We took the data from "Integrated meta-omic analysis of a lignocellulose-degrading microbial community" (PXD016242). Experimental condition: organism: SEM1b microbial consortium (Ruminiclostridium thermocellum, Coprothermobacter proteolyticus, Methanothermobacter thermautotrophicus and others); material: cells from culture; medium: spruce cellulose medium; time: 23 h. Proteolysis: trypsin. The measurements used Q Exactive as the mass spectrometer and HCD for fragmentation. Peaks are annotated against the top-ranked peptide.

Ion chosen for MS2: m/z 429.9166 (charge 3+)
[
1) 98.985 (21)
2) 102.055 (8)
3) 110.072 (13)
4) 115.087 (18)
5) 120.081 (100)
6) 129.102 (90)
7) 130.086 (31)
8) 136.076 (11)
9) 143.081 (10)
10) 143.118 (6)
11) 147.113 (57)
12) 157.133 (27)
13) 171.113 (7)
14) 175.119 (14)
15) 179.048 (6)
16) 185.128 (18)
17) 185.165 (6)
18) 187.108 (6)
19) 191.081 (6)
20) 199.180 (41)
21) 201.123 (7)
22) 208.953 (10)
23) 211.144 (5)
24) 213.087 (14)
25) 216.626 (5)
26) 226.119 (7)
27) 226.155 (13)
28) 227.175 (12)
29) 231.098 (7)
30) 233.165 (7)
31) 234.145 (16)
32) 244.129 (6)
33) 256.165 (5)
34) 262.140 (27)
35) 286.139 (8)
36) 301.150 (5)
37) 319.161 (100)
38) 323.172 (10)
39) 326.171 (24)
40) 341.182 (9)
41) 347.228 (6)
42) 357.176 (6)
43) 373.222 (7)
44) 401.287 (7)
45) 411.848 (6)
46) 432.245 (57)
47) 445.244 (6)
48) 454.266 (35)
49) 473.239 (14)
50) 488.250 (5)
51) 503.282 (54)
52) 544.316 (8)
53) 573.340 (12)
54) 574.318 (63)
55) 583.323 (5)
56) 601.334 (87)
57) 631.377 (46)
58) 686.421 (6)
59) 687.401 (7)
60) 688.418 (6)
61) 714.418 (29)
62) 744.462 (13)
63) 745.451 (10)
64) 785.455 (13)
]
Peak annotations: y_1 +K at 147.113, y_2 +D at 262.140, y_3 +G at 319.161, y_4 +I at 432.245, y_4^2 at 216.626, y_5 +A at 503.282, y_6 +A at 574.318, y_7 +I at 687.401, b_2 +KP at 226.155, b_3 +D at 341.182, b_4 +I at 454.266, b_5 +F at 601.334, b_6 +I at 714.418, b_7 +A at 785.455, y_1-H2O at 129.102, y_1-NH3 at 130.086, y_2-H2O at 244.129, y_3-H2O at 301.150, b_3-H2O at 323.172, b_5-H2O at 583.323, a_5 at 573.340, a_6 at 686.421, int. AA-CO at 115.087, int. AA at 143.081, int. IG-CO at 143.118, int. IA-CO at 157.133, int. IG at 171.113, int. IA at 185.128, int. PD at 213.087, int. IAA at 256.165, int. IGD at 286.139, int. PDI at 326.171, int. AIGD at 357.176, int. PDIF at 473.239, immonium F at 120.081
Top hit: KPDIFIAAIGDK
Probability correct: 99%
Elemental formula: C60H98N14O17 | Monoisotopic mass: 1286.7234 Da | Intensity explained: 75% | Order taken from the database: K1-P2